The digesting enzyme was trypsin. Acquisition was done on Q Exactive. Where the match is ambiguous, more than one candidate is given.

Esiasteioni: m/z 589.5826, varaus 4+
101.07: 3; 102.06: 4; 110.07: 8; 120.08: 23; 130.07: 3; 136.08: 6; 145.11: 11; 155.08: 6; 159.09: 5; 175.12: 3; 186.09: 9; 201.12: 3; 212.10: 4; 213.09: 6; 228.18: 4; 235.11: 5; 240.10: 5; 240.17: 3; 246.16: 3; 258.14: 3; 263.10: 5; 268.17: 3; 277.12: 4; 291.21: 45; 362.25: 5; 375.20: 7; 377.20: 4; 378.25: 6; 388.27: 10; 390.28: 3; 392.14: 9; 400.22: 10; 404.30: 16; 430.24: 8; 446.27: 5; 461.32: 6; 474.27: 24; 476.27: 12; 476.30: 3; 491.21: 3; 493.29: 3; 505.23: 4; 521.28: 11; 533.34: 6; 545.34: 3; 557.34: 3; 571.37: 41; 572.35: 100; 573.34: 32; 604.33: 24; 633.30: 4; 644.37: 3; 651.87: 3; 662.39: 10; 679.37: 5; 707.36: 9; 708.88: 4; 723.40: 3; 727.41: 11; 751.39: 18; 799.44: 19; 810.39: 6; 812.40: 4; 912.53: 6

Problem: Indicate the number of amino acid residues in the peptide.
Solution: 18 residues long.

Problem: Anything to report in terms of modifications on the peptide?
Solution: Yes, the peptide is modified: an iTRAQ 4-plex tag on the N-terminus and an iTRAQ 4-plex tag on K18.

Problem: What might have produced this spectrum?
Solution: [iTRAQ4plex]-ETVVPGIVDFELIHEELK[iTRAQ4plex] - 0.99

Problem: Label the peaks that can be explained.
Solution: 102.06 = immonium E, 110.07 = immonium H, 120.08 = immonium F, 145.11 = cleaved tag, 246.16 = a1, 268.17 = int(PGI), 291.21 = y1, 375.20 = b2, 392.14 = int(DFE), 400.22 = y5^2, 404.30 = y2, 446.27 = a3, 474.27 = b3, 505.23 = int(DFEL), 533.34 = y3, 545.34 = a4, 573.34 = b4, 644.37 = y4-H2O, 662.39 = y4, 708.88 = y10^2, 727.41 = b6, 799.44 = y5, 912.53 = y6